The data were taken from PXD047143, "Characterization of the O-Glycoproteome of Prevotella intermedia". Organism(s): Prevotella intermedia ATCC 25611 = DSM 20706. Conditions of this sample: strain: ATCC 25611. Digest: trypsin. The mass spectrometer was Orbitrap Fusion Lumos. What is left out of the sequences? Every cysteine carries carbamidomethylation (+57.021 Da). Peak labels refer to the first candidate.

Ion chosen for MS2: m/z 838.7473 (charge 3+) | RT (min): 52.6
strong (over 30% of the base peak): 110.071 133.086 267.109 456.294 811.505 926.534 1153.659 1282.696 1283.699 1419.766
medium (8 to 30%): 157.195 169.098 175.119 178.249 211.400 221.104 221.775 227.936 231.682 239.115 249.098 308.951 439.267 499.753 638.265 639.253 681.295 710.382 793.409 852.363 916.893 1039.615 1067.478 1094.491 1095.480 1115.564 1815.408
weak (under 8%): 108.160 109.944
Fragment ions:
m/z 175.119: y1
m/z 456.294: y4
m/z 811.505: y7
m/z 926.534: y8
m/z 1039.615: y9
m/z 1153.659: y10
m/z 1282.696: y11
m/z 1419.766: y12
m/z 710.382: y12^2
m/z 267.109: b2
m/z 639.253: b5
m/z 1095.480: b9
m/z 681.295: b11^2
m/z 852.363: b14^2
m/z 916.893: b15^2
m/z 439.267: y4-NH3
m/z 1115.564: y19-H2O^2
m/z 249.098: b2-H2O
m/z 239.115: a2
m/z 1067.478: a9
m/z 169.098: int(PA)
m/z 110.071: immonium H
Peptide call: HEQ(deam)GWVDELHENLDELIPAIR (prob. 85%)
Mods: deamidation on Q3; Theoretical neutral mass: 2513.2187 Da; Precursor error: +0.6 ppm; Matched intensity: 71%; Bonds covered: 11 of 20; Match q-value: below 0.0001; From protein: Urocanate hydratase (hutU, A0A2A6EE48); Residues: 280-300; Species: Prevotella intermedia; Observed mass: 2513.220 Da; Order taken from the database: H1-E2, Q3-W5, V6-L9, P18-I20